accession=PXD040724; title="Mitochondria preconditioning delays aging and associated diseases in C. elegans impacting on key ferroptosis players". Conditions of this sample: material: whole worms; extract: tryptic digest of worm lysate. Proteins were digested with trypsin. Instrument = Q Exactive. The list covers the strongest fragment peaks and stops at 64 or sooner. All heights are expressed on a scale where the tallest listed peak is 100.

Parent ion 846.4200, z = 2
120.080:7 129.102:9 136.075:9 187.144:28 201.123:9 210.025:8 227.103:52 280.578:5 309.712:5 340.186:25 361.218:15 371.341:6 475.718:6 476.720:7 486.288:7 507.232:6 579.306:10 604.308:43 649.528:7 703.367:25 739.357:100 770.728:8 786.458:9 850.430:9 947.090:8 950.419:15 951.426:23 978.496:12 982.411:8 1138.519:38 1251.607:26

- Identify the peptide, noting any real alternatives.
  TIPEIC[Carbamidomethyl]QFVGADSVR
Posterior probability: 99%
Alternative assignments: none close

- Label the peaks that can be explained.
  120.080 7 Imm-F
129.102 9 ?
136.075 9 ?
187.144 28 a(2)
201.123 9 ?
210.025 8 ?
227.103 52 int(PE)
280.578 5 ?
309.712 5 ?
340.186 25 int(IPE)
361.218 15 y(3)
371.341 6 ?
475.718 6 ?
476.720 7 ?
486.288 7 ?
507.232 6 ?
579.306 10 ?
604.308 43 y(6)
649.528 7 ?
703.367 25 y(7)
739.357 100 y(13)++
770.728 8 ?
786.458 9 ?
850.430 9 y(8)
947.090 8 ?
950.419 15 ?
951.426 23 ?
978.496 12 y(9)
982.411 8 ?
1138.519 38 y(10)
1251.607 26 y(11)

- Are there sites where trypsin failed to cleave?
  No missed cleavages.

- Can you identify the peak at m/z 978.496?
  Peak at m/z 978.496, assigned y(9): the last 9 residues (QFVGADSVR), charge 1+.